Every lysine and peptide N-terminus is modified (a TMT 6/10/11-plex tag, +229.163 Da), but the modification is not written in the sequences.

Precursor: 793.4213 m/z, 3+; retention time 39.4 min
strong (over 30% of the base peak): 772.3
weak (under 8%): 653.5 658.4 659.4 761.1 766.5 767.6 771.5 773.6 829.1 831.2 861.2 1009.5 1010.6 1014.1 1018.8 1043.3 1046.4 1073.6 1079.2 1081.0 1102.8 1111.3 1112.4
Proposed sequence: IWEDRNVYPEEM[Oxidation]IVALR, probability 99%
Precursor error: +4.9 ppm
Matched intensity: 14%
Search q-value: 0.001
Protein match: Regulation of nuclear pre-mRNA domain-containing protein 2 (RPRD2, Q5VT52)
Position in protein: 126-142
Residues whose order the peaks leave open: W2-E3, R5-Y8, P9-E10, M12-R17
Peak assignments:
b(8)²⁺ 653.5
b(10)²⁺ 766.5
b(4) 773.6
b(11)²⁺ 831.2
y(14)²⁺ 861.2
y(16)²⁺ 1018.8

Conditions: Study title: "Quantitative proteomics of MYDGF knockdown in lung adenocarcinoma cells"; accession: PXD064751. Species sampled: Homo sapiens. Protein in TEABC, TCEP reduction, MMTS alkylation, trypsin digestion, TMT 6-plex labelling and pooling; SCX fractionation then nano reversed-phase C18 LC-MS/MS on an Orbitrap Fusion Lumos. Cleavage enzyme: trypsin. Run on Orbitrap Fusion Lumos, fragmented with CID. Expect fragment mass errors of up to 0.5 m/z.